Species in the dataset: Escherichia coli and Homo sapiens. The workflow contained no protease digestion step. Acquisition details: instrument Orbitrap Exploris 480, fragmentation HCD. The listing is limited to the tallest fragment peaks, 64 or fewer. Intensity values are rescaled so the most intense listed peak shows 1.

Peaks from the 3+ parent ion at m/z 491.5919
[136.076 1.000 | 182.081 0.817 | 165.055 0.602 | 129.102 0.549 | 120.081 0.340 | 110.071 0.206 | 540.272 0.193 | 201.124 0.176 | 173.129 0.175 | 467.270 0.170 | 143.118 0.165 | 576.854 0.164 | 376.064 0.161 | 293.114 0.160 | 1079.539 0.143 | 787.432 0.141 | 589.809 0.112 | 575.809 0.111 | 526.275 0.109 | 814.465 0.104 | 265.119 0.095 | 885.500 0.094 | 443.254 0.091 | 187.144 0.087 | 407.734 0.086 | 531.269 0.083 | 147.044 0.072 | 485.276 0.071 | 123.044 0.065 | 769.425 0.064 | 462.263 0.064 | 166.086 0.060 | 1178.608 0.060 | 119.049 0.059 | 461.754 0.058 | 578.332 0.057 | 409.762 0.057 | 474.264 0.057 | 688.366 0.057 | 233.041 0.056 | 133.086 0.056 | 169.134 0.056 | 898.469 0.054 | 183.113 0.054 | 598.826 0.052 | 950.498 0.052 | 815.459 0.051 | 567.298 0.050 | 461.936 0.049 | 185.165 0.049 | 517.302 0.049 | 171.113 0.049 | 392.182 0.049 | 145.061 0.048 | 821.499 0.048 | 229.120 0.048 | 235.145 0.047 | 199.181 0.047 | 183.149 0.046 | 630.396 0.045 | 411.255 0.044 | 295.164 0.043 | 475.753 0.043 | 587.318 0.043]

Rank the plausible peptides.
SGDKKATVYEVIY
Confidence: 99%

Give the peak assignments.
Imm-Y = 136.076; b2 = 145.061; y1 = 182.081; y2 = 295.164; internal VYE = 392.182; b9 2+ = 475.753; b10-H2O 2+ = 531.269; b10 2+ = 540.272; b6 = 587.318; b11 2+ = 589.809; y10-NH3 2+ = 598.826; b7 = 688.366; b8-H2O = 769.425; b8 = 787.432; b9 = 950.498; b10 = 1079.539; b11 = 1178.608

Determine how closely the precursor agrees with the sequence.
m/z (calc) = 491.5926; error = -1.3 ppm.

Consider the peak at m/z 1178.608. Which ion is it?
For m/z 1178.608, the assignment is b11: the first 11 residues (SGDKKATVYEV), charge 1+.

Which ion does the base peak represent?
The identity of the m/z 136.076 peak is Imm-Y: the immonium ion of tyrosine.